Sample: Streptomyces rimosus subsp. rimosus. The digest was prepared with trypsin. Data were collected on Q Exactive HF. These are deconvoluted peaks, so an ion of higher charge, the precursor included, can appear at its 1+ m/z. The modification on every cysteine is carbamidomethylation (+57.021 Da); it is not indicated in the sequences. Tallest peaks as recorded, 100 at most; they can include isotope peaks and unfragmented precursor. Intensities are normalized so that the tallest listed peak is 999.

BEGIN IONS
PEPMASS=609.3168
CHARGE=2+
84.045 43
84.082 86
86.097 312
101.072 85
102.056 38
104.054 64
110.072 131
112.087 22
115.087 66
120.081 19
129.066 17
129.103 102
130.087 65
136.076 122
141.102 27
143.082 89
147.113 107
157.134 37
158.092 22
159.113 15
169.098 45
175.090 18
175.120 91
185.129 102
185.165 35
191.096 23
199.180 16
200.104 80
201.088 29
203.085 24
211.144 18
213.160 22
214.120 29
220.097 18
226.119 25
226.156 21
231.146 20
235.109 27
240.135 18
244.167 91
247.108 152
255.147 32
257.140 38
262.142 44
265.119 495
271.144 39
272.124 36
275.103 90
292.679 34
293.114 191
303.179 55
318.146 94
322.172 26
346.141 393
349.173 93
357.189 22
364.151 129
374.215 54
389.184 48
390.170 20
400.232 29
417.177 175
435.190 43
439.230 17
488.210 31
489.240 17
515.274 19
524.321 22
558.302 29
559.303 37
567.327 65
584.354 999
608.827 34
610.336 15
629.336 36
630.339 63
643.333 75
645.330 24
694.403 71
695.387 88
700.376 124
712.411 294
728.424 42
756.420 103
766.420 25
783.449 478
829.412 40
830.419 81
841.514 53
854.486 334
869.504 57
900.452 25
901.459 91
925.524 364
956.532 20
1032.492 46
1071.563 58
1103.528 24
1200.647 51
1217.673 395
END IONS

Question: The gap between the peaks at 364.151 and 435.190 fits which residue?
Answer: Observed difference: 71.039. Matching residue: alanine (A). Residue mass: 71.037.

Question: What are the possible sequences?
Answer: EYAAAQPLAGAR
Est. probability: 0.99

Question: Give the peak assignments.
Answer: 84.045 (imm(E-H2O)), 86.097 (imm(L/I)), 101.072 (imm(Q)), 102.056 (a1), 112.087 (imm(R-NH3)), 115.087 (internal AA-CO), 129.066 (internal AG), 136.076 (imm(Y)), 143.082 (internal AA), 157.134 (internal LA-CO), 158.092 (y1-NH3), 175.120 (y1), 185.129 (internal LA), 200.104 (internal AQ), 211.144 (internal PL), 214.120 (internal AAA), 226.119 (internal QP), 235.109 (internal YA), 265.119 (a2), 275.103 (b2-H2O), 292.679 (y6²⁺), 293.114 (b2), 303.179 (y3), 346.141 (b3-H2O), 357.189 (y4-NH3), 364.151 (b3), 374.215 (y4), 417.177 (b4-H2O), 435.190 (b4), 567.327 (y6-NH3), 584.354 (y6), 695.387 (y7-NH3), 712.411 (y7), 766.420 (y8-NH3), 783.449 (y8), 854.486 (y9), 925.524 (y10), 1071.563 (y11-NH3)

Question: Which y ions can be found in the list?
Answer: y1, y3, y4, y6, y7, y8, y9 and y10.

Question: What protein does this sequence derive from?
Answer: Adenosylhomocysteinase (ahcY, A0ABY3Z5Q4), residues 41 to 52.

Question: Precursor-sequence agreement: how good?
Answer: With a calculated m/z of 609.3173, the error comes to -0.8 ppm.

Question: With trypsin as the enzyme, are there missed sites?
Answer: No.